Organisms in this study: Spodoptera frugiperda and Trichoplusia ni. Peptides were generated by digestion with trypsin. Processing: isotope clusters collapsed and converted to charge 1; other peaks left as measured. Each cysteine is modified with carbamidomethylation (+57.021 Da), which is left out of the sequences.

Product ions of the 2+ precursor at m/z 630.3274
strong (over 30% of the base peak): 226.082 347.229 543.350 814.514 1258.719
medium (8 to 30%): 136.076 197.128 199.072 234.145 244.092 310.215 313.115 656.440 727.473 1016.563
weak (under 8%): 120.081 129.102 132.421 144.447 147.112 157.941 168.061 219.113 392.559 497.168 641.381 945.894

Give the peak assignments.
147.112 (y1) | 234.145 (y2) | 347.229 (y3) | 543.350 (y5) | 656.440 (y6) | 727.473 (y7) | 1016.563 (y10) | 244.092 (b2) | 129.102 (y1-H2O) | 226.082 (b2-H2O) | 313.115 (b3-H2O) | 197.128 (int(PV)) | 310.215 (int(LPV))

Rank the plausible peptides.
ENSDSALPVLSK (0.99)